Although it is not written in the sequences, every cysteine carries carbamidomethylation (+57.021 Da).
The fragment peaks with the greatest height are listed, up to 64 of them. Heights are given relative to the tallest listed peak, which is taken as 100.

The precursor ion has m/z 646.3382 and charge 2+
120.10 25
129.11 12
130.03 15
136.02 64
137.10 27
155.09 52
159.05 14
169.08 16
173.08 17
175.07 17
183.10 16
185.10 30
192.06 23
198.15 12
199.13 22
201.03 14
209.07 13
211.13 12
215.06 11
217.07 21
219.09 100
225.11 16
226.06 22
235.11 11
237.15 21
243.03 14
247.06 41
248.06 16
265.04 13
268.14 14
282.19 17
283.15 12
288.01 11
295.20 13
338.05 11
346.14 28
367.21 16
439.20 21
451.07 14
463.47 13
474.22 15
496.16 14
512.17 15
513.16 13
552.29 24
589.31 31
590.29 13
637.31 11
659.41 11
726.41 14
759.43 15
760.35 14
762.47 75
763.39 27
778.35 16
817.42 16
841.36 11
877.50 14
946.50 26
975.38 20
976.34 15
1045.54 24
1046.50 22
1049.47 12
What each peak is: 120.10 a(1) | 136.02 imm Y | 155.09 y(1) | 219.09 a(2) | 247.06 b(2) | 268.14 y(2) | 346.14 b(3) | 367.21 y(3) | 496.16 y(4) | 637.31 precursor-H2O++ | 659.41 y(5) | 778.35 b(7)-H2O | 817.42 y(7) | 946.50 y(8) | 1045.54 y(9)
Rank 1: M[Oxidation]VVESAYEVIK[Label:13C(6)15N(2)], 0.99
Elemental formula: C51[13C]6H94N10[15N]2O19S; Explained intensity: 35%; Bonds covered: 8 of 10; Source protein: L-lactate dehydrogenase B chain (LDHB, P07195); Position in protein: 234-244; Precursor neutral mass: 1290.662 Da

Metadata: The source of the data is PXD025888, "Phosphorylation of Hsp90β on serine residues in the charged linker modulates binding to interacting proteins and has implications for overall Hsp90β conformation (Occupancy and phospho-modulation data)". The sample originates from Homo sapiens. These spectra were measured on Orbitrap Fusion. Fragments were measured at unit resolution, so match them within 0.5 m/z.